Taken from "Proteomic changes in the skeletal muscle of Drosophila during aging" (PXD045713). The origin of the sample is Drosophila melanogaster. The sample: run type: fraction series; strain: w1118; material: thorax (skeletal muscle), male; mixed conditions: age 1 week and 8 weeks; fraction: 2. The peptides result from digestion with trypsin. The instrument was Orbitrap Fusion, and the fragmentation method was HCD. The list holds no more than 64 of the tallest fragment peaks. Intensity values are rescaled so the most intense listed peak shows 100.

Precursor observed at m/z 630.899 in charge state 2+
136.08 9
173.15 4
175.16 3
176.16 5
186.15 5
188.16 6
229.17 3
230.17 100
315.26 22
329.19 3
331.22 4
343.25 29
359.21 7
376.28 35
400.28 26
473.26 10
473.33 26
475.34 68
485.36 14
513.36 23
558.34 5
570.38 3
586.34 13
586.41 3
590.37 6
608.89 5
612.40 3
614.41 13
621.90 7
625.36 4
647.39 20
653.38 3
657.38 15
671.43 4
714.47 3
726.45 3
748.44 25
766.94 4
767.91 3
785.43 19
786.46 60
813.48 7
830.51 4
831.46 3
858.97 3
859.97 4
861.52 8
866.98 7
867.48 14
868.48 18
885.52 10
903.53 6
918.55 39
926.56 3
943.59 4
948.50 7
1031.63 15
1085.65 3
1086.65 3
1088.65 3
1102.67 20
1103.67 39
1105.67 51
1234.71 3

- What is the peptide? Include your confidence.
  {"(+229.16)-LGLTGDVK(+229.16)": "firm, 99%"}

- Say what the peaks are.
    230.17 cleaved tag
  475.34 y2
  786.46 b6
  918.55 y7
  376.28 y1
  343.25 b1
  400.28 b2
  748.44 y5
  513.36 b3
  315.26 a1
  647.39 y4
  485.36 a3
  614.41 b4
  885.52 b7
  861.52 y6
  621.90 precursor-18^2
  590.37 y3
  671.43 b5
  586.41 a4

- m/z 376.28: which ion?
  At m/z 376.28 the ion is y1, which denotes the last residue (K), charge 1+.

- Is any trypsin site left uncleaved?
  No missed cleavages.